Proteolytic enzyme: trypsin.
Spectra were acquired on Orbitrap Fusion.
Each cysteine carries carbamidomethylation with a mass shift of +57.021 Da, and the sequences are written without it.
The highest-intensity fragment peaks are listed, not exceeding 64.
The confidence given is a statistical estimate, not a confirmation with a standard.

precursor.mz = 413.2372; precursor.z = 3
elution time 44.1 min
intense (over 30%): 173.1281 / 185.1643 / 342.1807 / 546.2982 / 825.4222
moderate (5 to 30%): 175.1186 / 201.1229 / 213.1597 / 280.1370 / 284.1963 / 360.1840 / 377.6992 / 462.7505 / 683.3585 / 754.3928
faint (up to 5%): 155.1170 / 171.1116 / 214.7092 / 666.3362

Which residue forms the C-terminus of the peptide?
Arginine [R].

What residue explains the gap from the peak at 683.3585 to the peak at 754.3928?
Difference 71.0343, in line with alanine (A) (residue mass 71.0371).

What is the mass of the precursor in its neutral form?
The neutral mass is 1236.690 Da, from (m/z − 1.00728) × 3.

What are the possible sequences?
TVLVAAHGNSIR (99%)

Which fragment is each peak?
mz,ion
171.11,int VA
173.13,a2
175.12,y1
185.16,int VL-28
201.12,b2
213.16,int VL
280.14,int AAH
284.20,int LVA
342.18,y6^2+
377.70,y7^2+
462.75,y9^2+
546.30,y5
666.34,y6-17
683.36,y6
754.39,y7
825.42,y8

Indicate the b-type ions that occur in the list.
b2.

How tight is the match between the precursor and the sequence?
The deviation from the calculated m/z of 413.2386 is -3.3 ppm.

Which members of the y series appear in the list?
y1, y5, y6, y7, y8 and y9.